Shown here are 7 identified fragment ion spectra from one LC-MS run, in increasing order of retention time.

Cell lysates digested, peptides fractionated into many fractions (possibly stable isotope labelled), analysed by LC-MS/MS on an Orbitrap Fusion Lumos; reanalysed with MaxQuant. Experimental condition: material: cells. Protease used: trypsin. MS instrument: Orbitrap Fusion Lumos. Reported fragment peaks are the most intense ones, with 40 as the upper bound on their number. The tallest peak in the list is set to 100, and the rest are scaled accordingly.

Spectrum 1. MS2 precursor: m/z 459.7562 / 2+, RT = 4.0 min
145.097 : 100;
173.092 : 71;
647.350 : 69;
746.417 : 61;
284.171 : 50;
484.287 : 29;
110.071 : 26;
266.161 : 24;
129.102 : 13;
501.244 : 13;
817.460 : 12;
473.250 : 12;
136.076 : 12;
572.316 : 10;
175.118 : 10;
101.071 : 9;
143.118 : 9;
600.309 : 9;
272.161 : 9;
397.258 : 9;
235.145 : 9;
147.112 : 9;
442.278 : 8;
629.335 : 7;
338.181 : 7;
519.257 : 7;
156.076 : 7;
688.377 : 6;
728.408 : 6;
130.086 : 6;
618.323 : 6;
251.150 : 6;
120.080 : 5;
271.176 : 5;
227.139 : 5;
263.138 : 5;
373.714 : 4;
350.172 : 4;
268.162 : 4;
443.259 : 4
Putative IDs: {"TAVYSLHK": "very high, 99%"}
Molecular formula: C42H67N11O12 | Bonds covered: 7 of 7 | Order not shown by the fragments: none
Ion assignments: 110.071 H immonium | 129.102 y1-H2O | 130.086 y1-NH3 | 136.076 Y immonium | 145.097 a2 | 147.112 y1 | 173.092 b2 | 235.145 internal VY-CO | 251.150 internal LH | 263.138 internal VY | 266.161 y2-H2O | 272.161 b3 | 284.171 y2 | 338.181 internal SLH | 350.172 internal VYS | 373.714 y6^2 | 397.258 y3 | 484.287 y4 | 501.244 internal YSLH | 629.335 y5-H2O | 647.350 y5 | 728.408 y6-H2O | 746.417 y6 | 817.460 y7

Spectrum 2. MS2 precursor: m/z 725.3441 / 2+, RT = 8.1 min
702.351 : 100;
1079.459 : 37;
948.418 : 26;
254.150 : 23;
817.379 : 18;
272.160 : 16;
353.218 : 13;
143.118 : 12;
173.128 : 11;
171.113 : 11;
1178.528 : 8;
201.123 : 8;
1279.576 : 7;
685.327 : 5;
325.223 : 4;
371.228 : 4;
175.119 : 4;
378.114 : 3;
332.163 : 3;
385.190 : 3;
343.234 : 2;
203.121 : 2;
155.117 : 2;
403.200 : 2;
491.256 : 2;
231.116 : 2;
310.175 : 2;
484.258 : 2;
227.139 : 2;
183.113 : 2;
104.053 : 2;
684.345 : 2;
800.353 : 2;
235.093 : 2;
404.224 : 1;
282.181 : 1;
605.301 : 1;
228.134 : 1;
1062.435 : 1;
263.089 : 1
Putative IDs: {"AVTVMMDPNSTQR": "very high, 99%"}
Molecular formula: C58H100N18O21S2 | Bonds covered: 10 of 12 | Order not shown by the fragments: A1-V2, T11-Q12
Ion assignments: 104.053 M immonium | 143.118 a2 | 171.113 b2 | 173.128 internal VT-CO | 175.119 y1 | 183.113 internal VT-H2O | 201.123 internal VT | 203.121 internal VM-CO | 231.116 internal VM | 235.093 internal MM-CO | 254.150 b3-H2O | 263.089 internal MM | 272.160 b3 | 332.163 internal TVM | 343.234 a4 | 353.218 b4-H2O | 371.228 b4 | 378.114 internal MMD | 404.224 y3 | 484.258 b5-H2O | 491.256 y4 | 605.301 y5 | 684.345 y6-H2O | 685.327 y6-NH3 | 702.351 y6 | 800.353 y7-NH3 | 817.379 y7 | 948.418 y8 | 1062.435 y9-NH3 | 1079.459 y9 | 1178.528 y10 | 1279.576 y11

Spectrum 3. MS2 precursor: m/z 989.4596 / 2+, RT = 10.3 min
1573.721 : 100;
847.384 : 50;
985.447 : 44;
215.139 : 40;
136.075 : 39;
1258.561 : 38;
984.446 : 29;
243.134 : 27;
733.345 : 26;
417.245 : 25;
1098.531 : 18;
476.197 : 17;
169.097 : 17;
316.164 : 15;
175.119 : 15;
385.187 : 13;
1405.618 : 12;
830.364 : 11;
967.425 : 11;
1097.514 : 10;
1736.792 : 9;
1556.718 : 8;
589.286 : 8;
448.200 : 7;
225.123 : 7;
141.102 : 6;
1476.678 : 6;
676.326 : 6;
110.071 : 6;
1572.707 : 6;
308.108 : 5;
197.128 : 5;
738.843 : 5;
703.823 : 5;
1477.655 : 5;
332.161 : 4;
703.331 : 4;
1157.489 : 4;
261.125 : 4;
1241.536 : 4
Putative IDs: {"ELYPAFC[+57.0215]IHNGGSDLER": "very high, 99%"}
Molecular formula: C86H128N24O28S | Bonds covered: 8 of 16 | Order not shown by the fragments: E1-L2, P4-I8, G12-D14, L15-E16
Ion assignments: 110.071 H immonium | 136.075 Y immonium | 141.102 internal PA-CO | 169.097 internal PA | 175.119 y1 | 215.139 a2 | 225.123 b2-H2O | 243.134 b2 | 261.125 internal YP | 308.108 internal FC[+57.0215] | 316.164 internal PAF | 332.161 internal YPA | 417.245 y3 | 476.197 internal PAFC[+57.0215] | 676.326 y6 | 733.345 y7 | 830.364 y8-NH3 | 847.384 y8 | 967.425 y9-NH3 | 984.446 y9 | 1572.707 y14

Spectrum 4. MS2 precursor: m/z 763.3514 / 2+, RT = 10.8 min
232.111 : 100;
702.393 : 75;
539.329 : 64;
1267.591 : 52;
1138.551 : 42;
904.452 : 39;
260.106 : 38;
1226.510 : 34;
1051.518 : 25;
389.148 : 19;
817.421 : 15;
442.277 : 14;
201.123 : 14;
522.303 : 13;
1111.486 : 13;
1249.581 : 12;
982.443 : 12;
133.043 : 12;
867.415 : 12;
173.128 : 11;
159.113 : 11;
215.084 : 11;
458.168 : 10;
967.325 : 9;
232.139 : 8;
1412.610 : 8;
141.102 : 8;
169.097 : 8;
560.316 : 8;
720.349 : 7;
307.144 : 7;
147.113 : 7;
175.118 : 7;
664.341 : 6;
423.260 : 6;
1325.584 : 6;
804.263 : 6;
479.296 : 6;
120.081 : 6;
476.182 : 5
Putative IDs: {"LSVDEDFC[+57.0215]HYLK": "very high, 99%"}
Molecular formula: C68H100N16O22S | Bonds covered: 10 of 11 | Order not shown by the fragments: Y10-L11
Ion assignments: 120.081 F immonium | 133.043 C(cam) immonium | 147.113 y1 | 173.128 a2 | 201.123 b2 | 423.260 y3 | 560.316 y4 | 720.349 y5 | 867.415 y6 | 982.443 y7 | 1111.486 y8 | 1226.510 y9 | 1325.584 y10 | 1412.610 y11

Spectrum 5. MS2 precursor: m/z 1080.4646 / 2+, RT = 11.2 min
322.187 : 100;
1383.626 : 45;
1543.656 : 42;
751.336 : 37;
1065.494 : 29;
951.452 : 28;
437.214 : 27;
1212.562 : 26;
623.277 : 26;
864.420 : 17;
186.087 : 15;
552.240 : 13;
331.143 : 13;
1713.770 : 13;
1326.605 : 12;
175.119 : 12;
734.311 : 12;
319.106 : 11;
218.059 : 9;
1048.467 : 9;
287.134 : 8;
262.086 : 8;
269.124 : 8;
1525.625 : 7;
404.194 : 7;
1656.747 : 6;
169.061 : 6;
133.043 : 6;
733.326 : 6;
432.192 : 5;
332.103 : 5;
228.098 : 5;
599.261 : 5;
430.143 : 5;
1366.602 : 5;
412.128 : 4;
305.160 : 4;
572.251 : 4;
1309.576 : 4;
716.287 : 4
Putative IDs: {"GQTC[+57.0215]GLC[+57.0215]GNFNSIQADDFR": "very high, 99%"}
Molecular formula: C88H134N28O32S2 | Bonds covered: 17 of 18 | Order not shown by the fragments: G1-Q2
Ion assignments: 133.043 C(cam) immonium | 169.061 b2-NH3 | 175.119 y1 | 186.087 b2 | 218.059 internal C[+57.0215]G | 262.086 internal TC[+57.0215] | 269.124 b3-H2O | 287.134 b3 | 305.160 y2-NH3 | 319.106 internal TC[+57.0215]G | 322.187 y2 | 331.143 internal C[+57.0215]GL | 332.103 internal C[+57.0215]GN | 430.143 b4-NH3 | 432.192 internal TC[+57.0215]GL | 437.214 y3 | 552.240 y4 | 599.261 b6-H2O | 623.277 y5 | 733.326 y6-H2O | 734.311 y6-NH3 | 751.336 y6 | 864.420 y7 | 951.452 y8 | 1048.467 y9-NH3 | 1065.494 y9 | 1212.562 y10 | 1309.576 y11-NH3 | 1326.605 y11 | 1366.602 y12-NH3 | 1383.626 y12 | 1543.656 y13 | 1656.747 y14 | 1713.770 y15

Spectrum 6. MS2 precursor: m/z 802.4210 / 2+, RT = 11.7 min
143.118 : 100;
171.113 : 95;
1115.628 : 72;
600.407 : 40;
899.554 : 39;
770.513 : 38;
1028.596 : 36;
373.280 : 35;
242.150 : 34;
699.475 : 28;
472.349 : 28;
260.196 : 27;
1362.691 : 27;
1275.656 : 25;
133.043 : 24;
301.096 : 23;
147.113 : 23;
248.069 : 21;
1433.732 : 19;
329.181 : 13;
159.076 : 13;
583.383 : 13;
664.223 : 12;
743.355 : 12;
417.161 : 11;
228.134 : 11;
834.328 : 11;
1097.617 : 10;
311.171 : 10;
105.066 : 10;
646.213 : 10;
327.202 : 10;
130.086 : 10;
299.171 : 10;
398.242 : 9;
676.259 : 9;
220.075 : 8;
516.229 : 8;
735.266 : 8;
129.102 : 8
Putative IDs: {"AVASC[+57.0215]SEEAVQVLLK": "very high, 99%"}
Molecular formula: C68H118N18O24S | Bonds covered: 13 of 14 | Order not shown by the fragments: A1-V2
Ion assignments: 129.102 y1-H2O | 130.086 y1-NH3 | 133.043 C(cam) immonium | 143.118 a2 | 147.113 y1 | 159.076 internal AS | 171.113 b2 | 220.075 internal SC[+57.0215]-CO | 228.134 internal VQ | 242.150 b3 | 248.069 internal SC[+57.0215] | 260.196 y2 | 299.171 internal AVQ | 311.171 b4-H2O | 327.202 internal VQV | 329.181 b4 | 373.280 y3 | 398.242 internal AVQV | 417.161 internal SEEA | 472.349 y4 | 583.383 y5-NH3 | 600.407 y5 | 699.475 y6 | 770.513 y7 | 834.328 b8 | 899.554 y8 | 1028.596 y9 | 1097.617 y10-H2O | 1115.628 y10 | 1275.656 y11 | 1362.691 y12 | 1433.732 y13

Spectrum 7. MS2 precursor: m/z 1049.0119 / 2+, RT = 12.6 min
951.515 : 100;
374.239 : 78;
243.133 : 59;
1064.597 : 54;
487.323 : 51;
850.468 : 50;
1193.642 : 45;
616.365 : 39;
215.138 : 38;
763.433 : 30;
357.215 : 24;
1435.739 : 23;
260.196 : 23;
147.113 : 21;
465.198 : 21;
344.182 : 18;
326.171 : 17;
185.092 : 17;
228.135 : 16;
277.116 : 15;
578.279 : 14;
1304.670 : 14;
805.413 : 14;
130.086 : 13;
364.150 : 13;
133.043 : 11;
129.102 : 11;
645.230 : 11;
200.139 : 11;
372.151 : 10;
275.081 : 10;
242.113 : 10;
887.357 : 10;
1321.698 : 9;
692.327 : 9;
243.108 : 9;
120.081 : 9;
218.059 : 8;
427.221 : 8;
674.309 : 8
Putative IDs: {"IETTGC[+57.0215]NQEITSFEINLK": "very high, 99%"}
Molecular formula: C89H145N23O33S | Bonds covered: 14 of 17 | Order not shown by the fragments: I1-E2, T4-C6
Ion assignments: 120.081 F immonium | 129.102 y1-H2O | 130.086 y1-NH3 | 133.043 C(cam) immonium | 147.113 y1 | 200.139 internal IN-CO | 215.138 a2 | 218.059 internal GC[+57.0215] | 228.135 internal IN | 243.108 internal NQ | 243.133 b2 | 260.196 y2 | 275.081 internal C[+57.0215]N | 277.116 internal FE | 326.171 b3-H2O | 344.182 b3 | 357.215 y3-NH3 | 364.150 internal SFE | 372.151 internal NQE | 374.239 y3 | 427.221 b4-H2O | 465.198 internal TSFE | 487.323 y4 | 616.365 y5 | 763.433 y6 | 850.468 y7 | 887.357 b8-NH3 | 951.515 y8 | 1064.597 y9 | 1193.642 y10 | 1304.670 y11-NH3 | 1321.698 y11 | 1435.739 y12